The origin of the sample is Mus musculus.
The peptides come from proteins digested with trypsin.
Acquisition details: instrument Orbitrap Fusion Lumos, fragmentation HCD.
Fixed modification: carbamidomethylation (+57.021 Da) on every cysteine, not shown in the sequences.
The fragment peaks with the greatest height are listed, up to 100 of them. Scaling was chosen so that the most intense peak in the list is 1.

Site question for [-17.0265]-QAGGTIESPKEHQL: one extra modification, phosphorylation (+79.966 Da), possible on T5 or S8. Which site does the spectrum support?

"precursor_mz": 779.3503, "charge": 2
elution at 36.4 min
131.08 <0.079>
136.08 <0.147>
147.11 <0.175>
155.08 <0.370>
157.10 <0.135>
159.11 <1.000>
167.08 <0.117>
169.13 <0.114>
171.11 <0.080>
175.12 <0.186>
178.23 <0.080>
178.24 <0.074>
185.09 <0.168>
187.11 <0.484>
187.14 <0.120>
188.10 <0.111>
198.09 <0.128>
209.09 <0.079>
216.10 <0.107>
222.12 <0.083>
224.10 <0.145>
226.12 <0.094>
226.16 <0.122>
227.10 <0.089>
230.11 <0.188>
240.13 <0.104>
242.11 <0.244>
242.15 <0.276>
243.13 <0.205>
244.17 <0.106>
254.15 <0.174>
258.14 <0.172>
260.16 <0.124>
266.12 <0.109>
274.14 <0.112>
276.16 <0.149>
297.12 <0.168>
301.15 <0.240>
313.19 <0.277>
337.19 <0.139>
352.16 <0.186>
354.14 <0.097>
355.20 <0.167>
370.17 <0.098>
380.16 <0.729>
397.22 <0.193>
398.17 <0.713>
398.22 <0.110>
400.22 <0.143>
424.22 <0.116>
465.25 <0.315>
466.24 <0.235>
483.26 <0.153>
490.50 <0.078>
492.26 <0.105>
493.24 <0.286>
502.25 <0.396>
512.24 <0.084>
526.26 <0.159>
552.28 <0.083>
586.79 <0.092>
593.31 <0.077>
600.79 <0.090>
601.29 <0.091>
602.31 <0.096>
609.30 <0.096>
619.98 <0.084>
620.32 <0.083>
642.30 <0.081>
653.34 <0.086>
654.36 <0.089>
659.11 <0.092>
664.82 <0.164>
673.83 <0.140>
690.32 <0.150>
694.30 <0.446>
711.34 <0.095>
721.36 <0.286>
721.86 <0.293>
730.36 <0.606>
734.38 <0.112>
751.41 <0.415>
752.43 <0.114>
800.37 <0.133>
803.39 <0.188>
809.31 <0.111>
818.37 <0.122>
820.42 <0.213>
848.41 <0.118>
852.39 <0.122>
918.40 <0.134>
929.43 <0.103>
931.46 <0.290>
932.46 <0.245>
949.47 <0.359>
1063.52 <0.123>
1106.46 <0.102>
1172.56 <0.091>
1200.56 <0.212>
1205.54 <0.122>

The signal assigned to b_5 at 398.17 and y_7 at 918.40 is compatible with S8 and not with T5. The modification lies on S8, hence [-17.0265]-QAGGTIES[+79.9663]PKEHQL.

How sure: almost certain, 99%
Identified fragments:
155.08: a_2
198.09: int GGT-H2O
216.10: int GGT
242.15: y_2-H2O
243.13: y_2-NH3
260.16: y_2
297.12: b_4
337.19: int PKE-H2O
355.20: int PKE
370.17: a_5
380.16: b_5-H2O
397.22: y_3
398.17: b_5
493.24: b_6-H2O
526.26: y_4
600.79: b_12-H3PO4 2+
601.29: b_12-H3PO4 2+ iso1
620.32: int PKEHQ
654.36: y_5
664.82: b_13-H3PO4 2+
730.36: prec-H3PO4 2+
734.38: y_6-NH3
751.41: y_6
820.42: y_7-H3PO4
918.40: y_7
949.47: y_8-H3PO4
1200.56: b_12-H3PO4